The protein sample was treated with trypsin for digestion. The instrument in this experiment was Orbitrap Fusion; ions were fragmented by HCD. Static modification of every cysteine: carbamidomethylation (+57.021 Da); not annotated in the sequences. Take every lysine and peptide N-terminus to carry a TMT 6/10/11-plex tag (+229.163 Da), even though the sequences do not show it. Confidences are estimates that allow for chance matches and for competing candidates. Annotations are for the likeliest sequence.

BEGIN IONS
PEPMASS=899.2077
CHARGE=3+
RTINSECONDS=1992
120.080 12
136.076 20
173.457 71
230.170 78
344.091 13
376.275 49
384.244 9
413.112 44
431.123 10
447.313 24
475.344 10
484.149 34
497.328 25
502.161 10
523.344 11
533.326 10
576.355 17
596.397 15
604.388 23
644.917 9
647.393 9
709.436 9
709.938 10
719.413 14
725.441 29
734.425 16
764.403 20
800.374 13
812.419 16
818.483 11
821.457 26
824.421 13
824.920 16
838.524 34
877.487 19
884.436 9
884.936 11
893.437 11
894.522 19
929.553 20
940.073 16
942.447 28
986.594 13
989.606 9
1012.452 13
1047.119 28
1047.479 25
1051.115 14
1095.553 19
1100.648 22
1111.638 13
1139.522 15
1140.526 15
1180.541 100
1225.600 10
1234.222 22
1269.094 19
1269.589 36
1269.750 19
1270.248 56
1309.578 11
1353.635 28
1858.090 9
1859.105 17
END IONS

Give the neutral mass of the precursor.
From (m/z − 1.00728) × 3 we get 2694.601 Da.

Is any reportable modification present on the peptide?
None to report.

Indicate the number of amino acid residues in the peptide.
The peptide is 18 residues long.

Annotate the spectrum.
  230.170 intact tag
  376.275 y1
  384.244 b2
  475.344 y2
  497.328 b3
  596.397 b4
  604.388 y3
  644.917 y7++
  709.436 y8++
  709.938 y8++ M+1
  719.413 y4
  725.441 b5
  818.483 y5
  838.524 b6
  929.553 y12++
  1858.090 y12
  1859.105 y12 M+1

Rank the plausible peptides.
PGIVELPTLEELKVDEVK, secure, 99%